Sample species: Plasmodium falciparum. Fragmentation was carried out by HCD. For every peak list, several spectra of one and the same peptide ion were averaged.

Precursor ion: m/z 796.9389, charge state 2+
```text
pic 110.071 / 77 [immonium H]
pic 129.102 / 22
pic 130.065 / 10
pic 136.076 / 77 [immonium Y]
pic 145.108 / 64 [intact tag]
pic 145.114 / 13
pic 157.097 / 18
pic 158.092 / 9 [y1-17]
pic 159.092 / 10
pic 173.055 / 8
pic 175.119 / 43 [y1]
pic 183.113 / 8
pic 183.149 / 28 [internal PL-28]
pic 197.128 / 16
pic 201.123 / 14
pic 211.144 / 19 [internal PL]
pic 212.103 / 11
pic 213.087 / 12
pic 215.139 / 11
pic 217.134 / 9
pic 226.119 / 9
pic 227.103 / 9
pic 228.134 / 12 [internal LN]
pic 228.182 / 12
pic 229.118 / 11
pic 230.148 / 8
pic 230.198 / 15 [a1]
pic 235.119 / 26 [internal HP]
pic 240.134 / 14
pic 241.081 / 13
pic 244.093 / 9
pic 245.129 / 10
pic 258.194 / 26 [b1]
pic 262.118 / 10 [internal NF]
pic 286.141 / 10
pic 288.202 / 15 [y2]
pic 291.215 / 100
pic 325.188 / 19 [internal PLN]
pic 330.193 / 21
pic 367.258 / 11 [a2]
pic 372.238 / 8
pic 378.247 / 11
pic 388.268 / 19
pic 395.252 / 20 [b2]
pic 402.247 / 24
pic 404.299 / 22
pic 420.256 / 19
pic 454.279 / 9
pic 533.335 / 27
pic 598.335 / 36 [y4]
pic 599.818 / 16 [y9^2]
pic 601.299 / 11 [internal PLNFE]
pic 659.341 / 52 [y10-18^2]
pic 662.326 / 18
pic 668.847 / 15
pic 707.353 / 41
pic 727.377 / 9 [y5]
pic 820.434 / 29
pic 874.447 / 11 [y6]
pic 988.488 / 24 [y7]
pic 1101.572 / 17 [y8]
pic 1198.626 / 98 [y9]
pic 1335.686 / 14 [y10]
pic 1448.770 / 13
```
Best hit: [+144.1021]-IHPLNFEYFLR (near certain, 99%)
Formula: C75[13C]3H113N18[15N]O17
Theoretical neutral mass: 1591.8633 Da
Cleavages seen: 9 of 10
Stretches of unproven order: Y8-F9